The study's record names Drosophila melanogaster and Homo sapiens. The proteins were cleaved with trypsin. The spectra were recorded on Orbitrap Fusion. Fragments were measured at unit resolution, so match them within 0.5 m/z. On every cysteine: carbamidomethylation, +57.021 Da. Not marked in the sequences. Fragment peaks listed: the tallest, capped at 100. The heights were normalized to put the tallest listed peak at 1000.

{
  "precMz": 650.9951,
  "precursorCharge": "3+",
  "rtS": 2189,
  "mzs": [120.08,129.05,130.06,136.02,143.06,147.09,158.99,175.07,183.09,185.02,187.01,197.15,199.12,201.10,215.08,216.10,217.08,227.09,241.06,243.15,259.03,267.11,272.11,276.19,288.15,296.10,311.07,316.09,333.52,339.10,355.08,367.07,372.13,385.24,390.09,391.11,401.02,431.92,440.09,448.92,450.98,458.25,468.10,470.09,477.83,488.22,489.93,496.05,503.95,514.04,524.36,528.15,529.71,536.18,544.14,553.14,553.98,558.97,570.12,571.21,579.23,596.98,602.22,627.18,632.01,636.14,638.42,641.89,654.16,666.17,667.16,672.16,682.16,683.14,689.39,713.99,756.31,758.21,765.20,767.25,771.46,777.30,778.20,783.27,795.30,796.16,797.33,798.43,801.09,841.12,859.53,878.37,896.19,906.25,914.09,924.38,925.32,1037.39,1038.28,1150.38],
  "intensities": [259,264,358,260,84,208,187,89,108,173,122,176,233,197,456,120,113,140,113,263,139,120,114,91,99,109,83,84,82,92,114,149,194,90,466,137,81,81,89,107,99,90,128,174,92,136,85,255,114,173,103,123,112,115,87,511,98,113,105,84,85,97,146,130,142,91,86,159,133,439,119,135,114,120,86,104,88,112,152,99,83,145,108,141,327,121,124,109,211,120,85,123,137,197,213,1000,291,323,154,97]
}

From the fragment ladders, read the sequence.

The 3+ precursor at m/z 650.9951 corresponds to a neutral mass of 1949.963 Da.

For the y series, read from the C-terminus and start from water plus a proton (19.018):
y1 147.09: +128.07 = K/Q
y2 276.19: +129.10 = E
y3 390.09: +113.90 = N
y4 553.14: +163.05 = Y
y5 666.17: +113.03 = L/I
y6 795.30: +129.13 = E
y7 924.38: +129.08 = E
y8 1037.39: +113.01 = L/I
y9 1150.38: +112.99 = L/I
Remainder from the last y ion to MH+: 800.59 = a gap, not read here

Reading the b ions from the N-terminus, with a proton (1.007) as the start:
b2 243.15: +242.14 = a gap (could be E + L/I, or K/Q + N, in either order)
b4 385.24: +142.09 = maybe A + A

The complement of y 1150.38 lies 416.36 from b 385.24: a gap, not read here

Putting the steps together: [242.14 Da][142.09 Da][416.36 Da]LLEELYNE(K/Q). This is not a full sequence. Any L could be I.

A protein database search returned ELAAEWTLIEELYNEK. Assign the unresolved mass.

242.14: EL, 242.127 by calculation
142.09: AA, 142.074 by calculation
416.36: EWT, 416.170 by calculation
Its calculated mass is 1949.962 Da, and the precursor gives 1949.963.

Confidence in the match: 99%
Fragment assignments: 130.06 [y1-NH3] | 136.02 [immonium Y] | 147.09 [y1] | 158.99 [immonium W] | 215.08 [a2] | 243.15 [b2] | 276.19 [y2] | 296.10 [b3-H2O] | 367.07 [b4-H2O] | 385.24 [b4] | 390.09 [y3] | 391.11 [y3 M+1] | 514.04 [b5 or b9++] | 553.14 [y4] | 553.98 [y4 M+1] | 666.17 [y5] | 667.16 [y5 M+1] | 795.30 [y6] | 796.16 [y6 M+1] | 924.38 [y7] | 925.32 [y7 M+1] | 1037.39 [y8] | 1038.28 [y8 M+1] | 1150.38 [y9]